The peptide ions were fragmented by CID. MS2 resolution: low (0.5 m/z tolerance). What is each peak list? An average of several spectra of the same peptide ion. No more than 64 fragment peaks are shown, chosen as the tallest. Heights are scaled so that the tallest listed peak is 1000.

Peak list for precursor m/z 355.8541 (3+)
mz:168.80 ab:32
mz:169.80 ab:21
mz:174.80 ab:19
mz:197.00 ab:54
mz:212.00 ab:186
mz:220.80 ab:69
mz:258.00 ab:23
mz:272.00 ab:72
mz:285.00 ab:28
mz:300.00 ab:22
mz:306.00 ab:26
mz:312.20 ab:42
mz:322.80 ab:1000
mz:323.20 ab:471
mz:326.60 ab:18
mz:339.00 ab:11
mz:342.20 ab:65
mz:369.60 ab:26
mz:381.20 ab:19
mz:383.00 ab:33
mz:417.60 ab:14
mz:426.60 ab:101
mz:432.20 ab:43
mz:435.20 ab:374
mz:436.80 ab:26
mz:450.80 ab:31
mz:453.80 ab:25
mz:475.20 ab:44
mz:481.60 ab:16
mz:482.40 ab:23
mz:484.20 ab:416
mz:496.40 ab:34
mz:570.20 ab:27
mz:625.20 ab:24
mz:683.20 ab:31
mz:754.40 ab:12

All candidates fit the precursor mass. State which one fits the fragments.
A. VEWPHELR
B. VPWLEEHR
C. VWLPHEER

Candidate B, VPWLEEHR. The b and y ion matches total 4 for A, 13 for B and 4 for C.

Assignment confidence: almost certain
Explained peaks: [(197.00, "b2+"), (212.00, "y3-H2O++"), (312.20, "y2+"), (322.80, "y7+++"), (342.20, "y5++"), (383.00, "b3+"), (426.60, "y6-NH3++ or y6-H2O++"), (435.20, "y6++"), (484.20, "y7++"), (570.20, "y4+"), (625.20, "b5+"), (683.20, "y5+")]